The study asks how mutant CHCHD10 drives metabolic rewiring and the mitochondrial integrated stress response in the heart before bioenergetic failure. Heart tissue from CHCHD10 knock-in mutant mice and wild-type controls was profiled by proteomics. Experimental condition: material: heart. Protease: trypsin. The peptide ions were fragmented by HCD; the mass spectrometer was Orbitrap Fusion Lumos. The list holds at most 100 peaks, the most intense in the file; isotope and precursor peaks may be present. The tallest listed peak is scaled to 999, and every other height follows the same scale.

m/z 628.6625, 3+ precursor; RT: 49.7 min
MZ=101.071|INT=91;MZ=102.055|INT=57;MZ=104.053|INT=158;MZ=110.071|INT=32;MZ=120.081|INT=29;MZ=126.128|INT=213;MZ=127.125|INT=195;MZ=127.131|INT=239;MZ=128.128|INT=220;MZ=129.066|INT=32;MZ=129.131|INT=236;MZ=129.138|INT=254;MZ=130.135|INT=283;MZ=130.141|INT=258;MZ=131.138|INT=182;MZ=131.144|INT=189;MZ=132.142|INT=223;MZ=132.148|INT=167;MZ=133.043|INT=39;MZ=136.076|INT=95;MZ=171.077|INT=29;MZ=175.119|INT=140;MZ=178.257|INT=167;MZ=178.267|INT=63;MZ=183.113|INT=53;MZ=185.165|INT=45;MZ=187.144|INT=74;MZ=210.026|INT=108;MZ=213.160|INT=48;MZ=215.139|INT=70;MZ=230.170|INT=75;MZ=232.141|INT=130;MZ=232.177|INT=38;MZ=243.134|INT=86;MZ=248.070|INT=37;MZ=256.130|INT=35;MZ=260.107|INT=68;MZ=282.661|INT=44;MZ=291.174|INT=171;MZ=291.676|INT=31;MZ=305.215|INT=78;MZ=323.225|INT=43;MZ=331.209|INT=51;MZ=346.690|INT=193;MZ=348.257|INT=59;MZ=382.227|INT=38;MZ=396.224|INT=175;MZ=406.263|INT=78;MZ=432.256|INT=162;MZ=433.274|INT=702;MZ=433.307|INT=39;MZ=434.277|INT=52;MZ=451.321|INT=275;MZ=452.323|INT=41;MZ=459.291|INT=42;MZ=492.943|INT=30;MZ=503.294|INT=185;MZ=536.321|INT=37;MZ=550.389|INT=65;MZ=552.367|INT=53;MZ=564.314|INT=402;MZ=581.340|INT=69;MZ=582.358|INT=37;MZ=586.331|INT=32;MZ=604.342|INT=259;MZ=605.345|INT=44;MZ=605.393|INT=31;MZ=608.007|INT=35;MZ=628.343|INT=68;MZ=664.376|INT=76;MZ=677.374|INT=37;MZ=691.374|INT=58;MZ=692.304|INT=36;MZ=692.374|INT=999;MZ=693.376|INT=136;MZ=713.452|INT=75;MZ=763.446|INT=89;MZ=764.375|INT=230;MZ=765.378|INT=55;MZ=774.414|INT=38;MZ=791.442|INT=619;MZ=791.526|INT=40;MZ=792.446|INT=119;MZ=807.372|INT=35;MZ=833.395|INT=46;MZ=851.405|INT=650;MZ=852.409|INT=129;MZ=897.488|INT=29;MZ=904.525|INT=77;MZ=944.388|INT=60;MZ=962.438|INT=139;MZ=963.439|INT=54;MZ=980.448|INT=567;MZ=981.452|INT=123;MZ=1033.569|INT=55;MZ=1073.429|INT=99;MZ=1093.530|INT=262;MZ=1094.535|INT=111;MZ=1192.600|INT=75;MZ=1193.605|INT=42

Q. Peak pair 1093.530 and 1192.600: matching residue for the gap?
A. Gap 99.070: valine (V), residue mass 99.068.

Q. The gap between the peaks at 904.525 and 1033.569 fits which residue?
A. Peak-to-peak difference 129.044; matches glutamate (E), residue mass 129.043.

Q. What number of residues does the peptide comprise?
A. 14 residues.

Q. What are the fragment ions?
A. {"101.07": "imm(Q)", "102.06": "imm(E)", "104.05": "imm(M)", "126.13": "tag reporter", "127.13": "tag reporter", "127.13": "tag reporter", "128.13": "tag reporter", "129.13": "tag reporter", "129.14": "tag reporter", "130.14": "tag reporter", "130.14": "tag reporter", "131.14": "tag reporter", "131.14": "tag reporter", "132.14": "tag reporter", "132.15": "tag reporter", "133.04": "imm(C(cam))", "175.12": "y1", "185.17": "internal-VL-CO", "213.16": "internal-VL", "215.14": "internal-LE-CO", "232.14": "y2", "243.13": "internal-LE", "248.07": "internal-SC(+57.02)", "260.11": "internal-MQ", "305.22": "intact tag", "331.21": "y3", "432.26": "y4", "433.27": "b1", "434.28": "b1 isotope", "503.29": "y5", "536.32": "a2", "564.31": "b2", "586.33": "y6-H2O", "604.34": "y6", "605.35": "y6 isotope", "664.38": "a3", "692.37": "b3", "693.38": "b3 isotope", "763.45": "a4", "764.38": "y7", "765.38": "y7 isotope", "774.41": "b4-NH3", "791.44": "b4", "792.45": "b4 isotope", "833.40": "y8-H2O", "851.41": "y8", "852.41": "y8 isotope", "904.53": "b5", "962.44": "y9-H2O", "963.44": "y9-H2O isotope", "980.45": "y9", "981.45": "y9 isotope", "1033.57": "b6", "1093.53": "y10", "1094.54": "y10 isotope", "1192.60": "y11", "1193.61": "y11 isotope"}

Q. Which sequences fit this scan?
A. (+304.21)-QMQVLESC(+57.02)TATVGR
Match confidence: high, 99%

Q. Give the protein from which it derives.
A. Large ribosomal subunit protein uL2m (Mrpl2, Q9D773), residues 234 to 247.

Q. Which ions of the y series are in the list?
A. y1, y2, y3, y4, y5, y6, y7, y8, y9, y10 and y11.